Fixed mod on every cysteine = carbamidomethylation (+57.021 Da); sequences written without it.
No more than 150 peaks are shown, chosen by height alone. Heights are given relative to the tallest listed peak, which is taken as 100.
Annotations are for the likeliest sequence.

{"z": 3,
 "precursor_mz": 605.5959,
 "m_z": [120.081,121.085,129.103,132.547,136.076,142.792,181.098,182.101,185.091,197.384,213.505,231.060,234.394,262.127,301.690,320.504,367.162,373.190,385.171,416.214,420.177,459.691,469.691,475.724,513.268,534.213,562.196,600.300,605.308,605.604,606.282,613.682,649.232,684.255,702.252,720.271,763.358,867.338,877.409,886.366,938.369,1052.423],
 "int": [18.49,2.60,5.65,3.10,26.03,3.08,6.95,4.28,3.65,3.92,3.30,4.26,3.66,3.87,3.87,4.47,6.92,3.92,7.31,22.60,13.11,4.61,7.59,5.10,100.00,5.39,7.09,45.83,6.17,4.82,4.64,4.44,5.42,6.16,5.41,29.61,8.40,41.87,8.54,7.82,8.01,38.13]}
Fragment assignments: 416.214: y4, 513.268: y5, 600.300: y6, 763.358: y7, 877.409: y8, 231.060: b2, 562.196: b5, 649.232: b6, 720.271: b7, 867.338: b8, 938.369: b9, 469.691: b9++, 1052.423: b10, 129.103: y1-H2O, 702.252: b7-H2O, 185.091: int SP, 367.162: int PPGD, 120.081: imm. F, 136.076: imm. Y, 121.085: imm. F iso1
Top candidate: DDGHHSAFANYSPPGDK, probability 0.99
Calculated monoisotopic mass: 1813.7656 Da; Bonds covered: 10 of 16; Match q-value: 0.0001; Source protein: 5'-3' exoribonuclease 1 (LOC113502334, A0A7E5WHN5); Residues: 1212-1228; Precursor neutral mass: 1813.766 Da

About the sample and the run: The study's record names Spodoptera frugiperda and Trichoplusia ni. The sample: strain: High Five; material: cells; extract: tryptic peptides, high pH reversed-phase prefractionated; method: MaxQuant Andromeda peak list, HCD FTMS. Protein digestion was performed with trypsin. These are deconvoluted peaks, so an ion of higher charge, the precursor included, can appear at its 1+ m/z.